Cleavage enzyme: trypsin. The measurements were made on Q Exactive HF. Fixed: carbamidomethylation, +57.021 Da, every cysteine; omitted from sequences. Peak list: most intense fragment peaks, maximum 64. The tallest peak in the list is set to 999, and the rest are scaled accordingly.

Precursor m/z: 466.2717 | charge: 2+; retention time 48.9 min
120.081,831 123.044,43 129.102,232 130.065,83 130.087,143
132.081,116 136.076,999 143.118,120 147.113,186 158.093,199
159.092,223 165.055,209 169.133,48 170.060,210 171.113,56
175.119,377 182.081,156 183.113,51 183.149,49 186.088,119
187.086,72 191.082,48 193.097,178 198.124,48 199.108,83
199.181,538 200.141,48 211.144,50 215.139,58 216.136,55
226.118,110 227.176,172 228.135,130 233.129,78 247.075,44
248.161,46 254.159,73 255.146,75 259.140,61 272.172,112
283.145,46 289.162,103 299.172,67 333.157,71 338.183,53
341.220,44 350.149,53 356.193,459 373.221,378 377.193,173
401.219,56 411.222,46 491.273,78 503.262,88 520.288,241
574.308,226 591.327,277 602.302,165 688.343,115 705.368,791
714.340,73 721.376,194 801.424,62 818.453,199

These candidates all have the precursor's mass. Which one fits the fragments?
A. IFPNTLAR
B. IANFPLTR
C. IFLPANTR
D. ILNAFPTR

Option D, ILNAFPTR.

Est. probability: 0.99
Marked peaks: immonium F 120.081; y1-17 158.093; internal PT-28 171.113; y1 175.119; internal NA 186.088; internal PT 199.108; a2 199.181; internal LN-28 200.141; b2 227.176; internal LN 228.135; y2-17 259.140; internal LNA 299.172; internal NAF 333.157; b3 341.220; y3-17 356.193; y3 373.221; y7-17^2 401.219; y4-17 503.262; y4 520.288; y5 591.327; y6-17 688.343; y6 705.368; y7-17 801.424; y7 818.453